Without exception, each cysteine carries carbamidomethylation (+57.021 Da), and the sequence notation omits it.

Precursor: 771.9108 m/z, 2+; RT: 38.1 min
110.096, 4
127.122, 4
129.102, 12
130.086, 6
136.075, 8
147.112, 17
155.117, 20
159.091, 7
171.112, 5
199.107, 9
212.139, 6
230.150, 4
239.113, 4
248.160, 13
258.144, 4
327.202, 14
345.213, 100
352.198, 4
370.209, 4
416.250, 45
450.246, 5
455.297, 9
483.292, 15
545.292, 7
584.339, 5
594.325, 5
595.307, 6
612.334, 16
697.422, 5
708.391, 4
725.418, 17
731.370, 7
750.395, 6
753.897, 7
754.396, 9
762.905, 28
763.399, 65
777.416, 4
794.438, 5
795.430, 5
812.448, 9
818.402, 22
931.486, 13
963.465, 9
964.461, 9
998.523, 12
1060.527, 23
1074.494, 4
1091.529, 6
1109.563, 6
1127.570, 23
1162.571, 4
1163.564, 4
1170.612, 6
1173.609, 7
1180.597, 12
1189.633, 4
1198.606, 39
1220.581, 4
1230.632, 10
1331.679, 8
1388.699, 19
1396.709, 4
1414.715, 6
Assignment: [Delta:H(2)C(2)]-KGTGIELSWEAPTK
Assignment confidence: 0.45
Lower-ranked matches: [Delta:H(2)C(2)]-KGTGIEISWEAPTK [0.45]
Neutral mass: 1541.807 Da
Marked peaks for the first candidate: 127.122 is a1, 129.102 is y1-H2O, 130.086 is y1-NH3, 147.112 is y1, 155.117 is b1, 159.091 is immonium W, 171.112 is int GI, 199.107 is int PT, 212.139 is b2, 230.150 is y2-H2O, 248.160 is y2, 327.202 is y3-H2O, 345.213 is y3, 352.198 is b4-H2O, 370.209 is b4, 416.250 is y4, 455.297 is a5, 483.292 is b5, 545.292 is y5, 584.339 is a6, 594.325 is b6-H2O, 595.307 is b6-NH3, 612.334 is b6, 697.422 is a7, 708.391 is b7-NH3, 725.418 is b7, 731.370 is y6, 762.905 is parent-H2O(2+), 763.399 is parent-NH3(2+), 794.438 is b8-H2O, 795.430 is b8-NH3, 812.448 is b8, 818.402 is y7, 931.486 is y8, 998.523 is b9, 1060.527 is y9, 1109.563 is b10-H2O, 1127.570 is b10, 1170.612 is a11, 1173.609 is y10, 1180.597 is b11-H2O, 1198.606 is b11, 1230.632 is y11, 1331.679 is y12, 1388.699 is y13, 1396.709 is b13

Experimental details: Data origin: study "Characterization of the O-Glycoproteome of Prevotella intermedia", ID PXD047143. The sample derives from Prevotella intermedia ATCC 25611 = DSM 20706. Recorded for this sample: strain: ATCC 25611. Proteins were subjected to digestion with trypsin. Acquisition was done on Orbitrap Fusion Lumos.